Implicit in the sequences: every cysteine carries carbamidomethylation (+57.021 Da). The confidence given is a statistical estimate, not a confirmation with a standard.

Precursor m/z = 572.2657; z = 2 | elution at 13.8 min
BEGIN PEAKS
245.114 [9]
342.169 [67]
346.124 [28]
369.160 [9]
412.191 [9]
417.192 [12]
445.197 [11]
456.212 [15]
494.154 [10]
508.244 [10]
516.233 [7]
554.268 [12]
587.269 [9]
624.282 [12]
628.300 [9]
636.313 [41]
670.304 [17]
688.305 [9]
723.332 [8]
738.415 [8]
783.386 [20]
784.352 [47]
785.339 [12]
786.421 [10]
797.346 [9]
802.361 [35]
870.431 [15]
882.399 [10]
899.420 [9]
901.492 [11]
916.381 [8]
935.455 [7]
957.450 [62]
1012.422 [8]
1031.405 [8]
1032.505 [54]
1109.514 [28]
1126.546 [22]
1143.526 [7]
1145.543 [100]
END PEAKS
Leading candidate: TEDVAATNPPE (0.99)
PTMs: none
Formula: C47H74N12O21
Calculated mass: 1142.5091 Da
Intensity explained: 38%
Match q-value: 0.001
Cleavage: one end was not made by the enzyme
Peak labels:
BEGIN PEAKS
245.114 [9] y2
342.169 [67] y3
346.124 [28] b3
369.160 [9] ?
412.191 [9] ?
417.192 [12] ?
445.197 [11] b4
456.212 [15] y4
494.154 [10] ?
508.244 [10] ?
516.233 [7] b5
554.268 [12] ?
587.269 [9] b6
624.282 [12] ?
628.300 [9] y6
636.313 [41] ?
670.304 [17] b7-18
688.305 [9] b7
723.332 [8] ?
738.415 [8] ?
783.386 [20] ?
784.352 [47] b8-18
785.339 [12] b8-17
786.421 [10] ?
797.346 [9] ?
802.361 [35] b8
870.431 [15] ?
882.399 [10] b9-17
899.420 [9] b9
901.492 [11] ?
916.381 [8] ?
935.455 [7] ?
957.450 [62] ?
1012.422 [8] ?
1031.405 [8] ?
1032.505 [54] ?
1109.514 [28] ?
1126.546 [22] ?
1143.526 [7] precursor
1145.543 [100] ?
END PEAKS

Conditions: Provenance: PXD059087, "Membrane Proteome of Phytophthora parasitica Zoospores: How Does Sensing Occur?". Organism: Phytophthora nicotianae. Digestion of the proteins employed trypsin. The instrument was timsTOF Pro.